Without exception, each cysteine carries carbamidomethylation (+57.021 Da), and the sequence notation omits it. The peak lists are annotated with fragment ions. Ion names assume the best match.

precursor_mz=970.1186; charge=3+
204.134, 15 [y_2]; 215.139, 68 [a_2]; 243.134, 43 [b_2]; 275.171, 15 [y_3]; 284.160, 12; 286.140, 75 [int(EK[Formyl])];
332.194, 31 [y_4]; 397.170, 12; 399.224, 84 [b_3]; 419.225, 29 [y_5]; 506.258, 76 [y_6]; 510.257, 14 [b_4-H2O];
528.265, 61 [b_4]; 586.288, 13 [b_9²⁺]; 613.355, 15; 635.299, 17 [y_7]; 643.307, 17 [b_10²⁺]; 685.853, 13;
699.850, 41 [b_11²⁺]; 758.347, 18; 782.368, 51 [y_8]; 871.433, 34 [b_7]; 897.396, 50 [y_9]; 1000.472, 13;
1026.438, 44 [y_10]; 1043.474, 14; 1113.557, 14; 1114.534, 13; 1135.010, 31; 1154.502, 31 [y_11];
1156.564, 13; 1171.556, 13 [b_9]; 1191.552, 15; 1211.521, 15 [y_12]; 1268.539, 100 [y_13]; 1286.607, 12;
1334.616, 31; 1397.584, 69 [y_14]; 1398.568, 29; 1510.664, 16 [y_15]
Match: LEK[Formyl]EIETYHNLLEGGQEDFESSGAGK, probability 75%; or [Formyl]-LEKEIETYHNLLEGGQEDFESSGAGK, probability 10%
Neutral mass: 2907.334 Da

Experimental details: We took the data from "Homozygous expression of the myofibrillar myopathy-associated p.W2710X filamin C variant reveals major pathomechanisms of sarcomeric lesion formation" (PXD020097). The sample under study is from Mus musculus. Conditions of this sample: material: soleus muscle fiber sarcoplasm, laser-microdissected; extract: tryptic digest. Digestion of the proteins employed trypsin. Data acquired on Q Exactive.